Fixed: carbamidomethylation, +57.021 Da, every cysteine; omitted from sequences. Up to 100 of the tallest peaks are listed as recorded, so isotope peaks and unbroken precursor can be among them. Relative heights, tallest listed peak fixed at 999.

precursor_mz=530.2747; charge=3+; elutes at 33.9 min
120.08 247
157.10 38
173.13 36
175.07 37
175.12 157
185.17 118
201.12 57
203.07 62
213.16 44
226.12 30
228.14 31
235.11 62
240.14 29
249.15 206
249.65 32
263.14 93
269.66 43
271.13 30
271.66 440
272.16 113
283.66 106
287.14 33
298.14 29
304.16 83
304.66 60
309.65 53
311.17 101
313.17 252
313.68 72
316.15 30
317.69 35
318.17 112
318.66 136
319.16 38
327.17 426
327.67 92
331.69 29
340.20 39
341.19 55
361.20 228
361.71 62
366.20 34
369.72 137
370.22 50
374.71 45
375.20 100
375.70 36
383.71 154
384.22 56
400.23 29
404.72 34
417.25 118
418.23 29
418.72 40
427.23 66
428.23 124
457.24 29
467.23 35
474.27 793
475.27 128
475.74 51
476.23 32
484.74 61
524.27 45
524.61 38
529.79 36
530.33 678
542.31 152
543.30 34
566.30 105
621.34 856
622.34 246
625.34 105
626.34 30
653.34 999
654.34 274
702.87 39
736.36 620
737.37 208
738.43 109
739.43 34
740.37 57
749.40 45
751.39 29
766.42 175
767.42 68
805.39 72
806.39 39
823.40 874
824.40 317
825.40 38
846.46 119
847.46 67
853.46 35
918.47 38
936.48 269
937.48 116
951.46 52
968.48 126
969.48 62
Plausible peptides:
  SPRSPQLSDFGLER, probability 0.99
PTMs: none | Calculated mass: 1587.8005 Da | Precursor error: +1.1 ppm | Bonds covered: 13 of 13 | Order not fixed by the main ion series: none
Identified fragments:
120.08 → imm(F)
157.10 → a2
173.13 → internal LS-CO
175.07 → internal SD-CO
175.12 → y1
201.12 → internal LS
203.07 → internal SD
226.12 → internal PQ
263.14 → b5 2+
287.14 → y2-NH3
298.14 → internal LSD-H2O
304.16 → y2
311.17 → y5 2+
316.15 → internal LSD
318.17 → b6-H2O 2+
318.66 → b6-NH3 2+
319.16 → b6-NH3 2+ 13C
327.17 → b6 2+
327.67 → b6 2+ 13C
341.19 → b3
374.71 → b7-H2O 2+
375.20 → b7-NH3 2+
375.70 → b7-NH3 2+ 13C
383.71 → b7 2+
384.22 → b7 2+ 13C
417.25 → y3
418.23 → b8-H2O 2+
418.72 → b8-NH3 2+
427.23 → b8 2+
428.23 → b4
457.24 → y4-NH3
474.27 → y4
475.27 → y4 13C
475.74 → b9-H2O 2+
476.23 → b9-NH3 2+
484.74 → b9 2+
524.27 → precursor-H2O 3+
524.61 → precursor-H2O 3+ 13C
566.30 → internal PRSPQ
621.34 → y5
622.34 → y5 13C
625.34 → a6
626.34 → a6 13C
653.34 → b6
654.34 → b6 13C
702.87 → y12 2+
736.36 → y6
737.37 → y6 13C
738.43 → a7
739.43 → a7 13C
749.40 → b7-NH3
751.39 → y13 2+
766.42 → b7
767.42 → b7 13C
805.39 → y7-H2O
806.39 → y7-H2O 13C
823.40 → y7
824.40 → y7 13C
825.40 → y7 13C2
853.46 → b8
918.47 → y8-H2O
936.48 → y8
937.48 → y8 13C
951.46 → b9-NH3
968.48 → b9
969.48 → b9 13C

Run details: The sample: run type: standard. Fragmentation: HCD. Material: synthetic peptides.